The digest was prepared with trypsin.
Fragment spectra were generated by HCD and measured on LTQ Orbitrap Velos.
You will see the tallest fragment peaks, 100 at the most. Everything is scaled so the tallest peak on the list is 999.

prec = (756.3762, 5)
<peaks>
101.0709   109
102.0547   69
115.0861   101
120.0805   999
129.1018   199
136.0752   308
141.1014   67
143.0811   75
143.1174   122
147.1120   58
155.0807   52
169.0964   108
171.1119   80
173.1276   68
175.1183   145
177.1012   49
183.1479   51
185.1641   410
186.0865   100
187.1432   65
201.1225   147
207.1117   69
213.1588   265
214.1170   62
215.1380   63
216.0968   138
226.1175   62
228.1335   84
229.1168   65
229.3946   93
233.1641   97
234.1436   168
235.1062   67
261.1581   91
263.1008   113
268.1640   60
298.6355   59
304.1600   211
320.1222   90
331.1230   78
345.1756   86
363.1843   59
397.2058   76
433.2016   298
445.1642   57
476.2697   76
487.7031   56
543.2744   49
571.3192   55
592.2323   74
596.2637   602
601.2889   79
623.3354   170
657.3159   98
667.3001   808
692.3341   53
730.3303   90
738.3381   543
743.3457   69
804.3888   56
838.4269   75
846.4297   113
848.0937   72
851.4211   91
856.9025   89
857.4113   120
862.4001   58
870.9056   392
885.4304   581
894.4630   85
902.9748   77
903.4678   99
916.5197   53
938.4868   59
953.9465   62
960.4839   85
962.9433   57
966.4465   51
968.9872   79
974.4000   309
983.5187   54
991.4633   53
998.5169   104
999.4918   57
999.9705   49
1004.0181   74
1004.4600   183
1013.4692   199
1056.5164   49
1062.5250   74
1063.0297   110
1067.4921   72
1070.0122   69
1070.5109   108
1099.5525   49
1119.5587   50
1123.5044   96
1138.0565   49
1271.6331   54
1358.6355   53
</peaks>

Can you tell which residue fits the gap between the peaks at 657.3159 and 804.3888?
The residue matching the gap of 147.0729 is phenylalanine (F), residue mass 147.0684.

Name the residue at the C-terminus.
Arginine (R)

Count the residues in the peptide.
Residues: 34.

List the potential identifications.
LVSQDNFGFDLPAVEAATKKHEAIETDIAAYEER - 99%

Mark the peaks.
mz,ion
175.1183,y1
304.1600,y2
433.2016,y3
596.2637,y4
298.6355,y4²⁺
667.3001,y5
738.3381,y6
851.4211,y7
966.4465,y8
1067.4921,y9
1138.0565,y20²⁺
1271.6331,y23²⁺
848.0937,y23³⁺
213.1588,b2
543.2744,b5
657.3159,b6
804.3888,b7
1123.5044,b10
185.1641,a2
115.0861,int. AA-CO
141.1014,int. PA-CO
143.0811,int. AA
143.1174,int. AV-CO
169.0964,int. PA
171.1119,int. AV
201.1225,int. DL-CO
207.1117,int. AY-CO
216.0968,int. SQ
229.1168,int. DL
235.1062,int. AY
263.1008,int. FD
268.1640,int. PAV
320.1222,int. GFD
331.1230,int. SQD
397.2058,int. DLPA
445.1642,int. SQDN
101.0709,Q immonium
102.0547,E immonium
120.0805,F immonium
136.0752,Y immonium

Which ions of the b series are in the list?
b2, b5, b6, b7 and b10.